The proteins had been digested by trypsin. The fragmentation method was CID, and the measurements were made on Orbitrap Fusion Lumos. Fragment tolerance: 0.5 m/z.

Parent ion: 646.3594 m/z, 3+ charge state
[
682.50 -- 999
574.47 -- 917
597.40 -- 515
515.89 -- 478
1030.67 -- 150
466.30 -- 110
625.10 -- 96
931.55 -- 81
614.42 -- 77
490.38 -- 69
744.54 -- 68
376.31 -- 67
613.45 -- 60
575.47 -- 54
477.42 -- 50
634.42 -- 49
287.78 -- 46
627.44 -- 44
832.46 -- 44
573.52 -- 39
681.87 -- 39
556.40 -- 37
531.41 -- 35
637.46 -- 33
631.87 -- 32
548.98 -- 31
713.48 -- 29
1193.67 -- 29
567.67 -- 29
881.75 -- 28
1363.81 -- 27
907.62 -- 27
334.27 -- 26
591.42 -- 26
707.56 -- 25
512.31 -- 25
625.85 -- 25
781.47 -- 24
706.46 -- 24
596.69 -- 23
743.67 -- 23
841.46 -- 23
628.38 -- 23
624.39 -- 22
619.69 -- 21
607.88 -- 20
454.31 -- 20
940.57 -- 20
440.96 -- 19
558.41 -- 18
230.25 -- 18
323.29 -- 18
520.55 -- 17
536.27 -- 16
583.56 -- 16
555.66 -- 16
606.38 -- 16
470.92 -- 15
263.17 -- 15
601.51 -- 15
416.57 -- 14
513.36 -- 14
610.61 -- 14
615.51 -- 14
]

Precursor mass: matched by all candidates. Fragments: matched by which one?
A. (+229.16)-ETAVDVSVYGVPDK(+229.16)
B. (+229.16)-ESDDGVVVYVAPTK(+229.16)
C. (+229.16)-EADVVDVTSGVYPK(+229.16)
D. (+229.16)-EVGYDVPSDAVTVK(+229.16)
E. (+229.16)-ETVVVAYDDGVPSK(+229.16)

Candidate B: (+229.16)-ESDDGVVVYVAPTK(+229.16). Match counts for b and y ions: 9 for A, 14 for B, 4 for C, 1 for D and 3 for E.

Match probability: 99%
Assigned peaks:
ion	m/z
b11 2+	682.50
y3	574.47
b9 2+	597.40
b8 2+	515.89
b8	1030.67
b7 2+	466.30
b7	931.55
y5	744.54
y1	376.31
y3 isotope	575.47
y2	477.42
y3 2+	287.78
y4-H2O	627.44
b6	832.46
y3-H2O	556.40
b9	1193.67
b11	1363.81
y6	907.62
y4-H2O isotope	628.38
y6 2+	454.31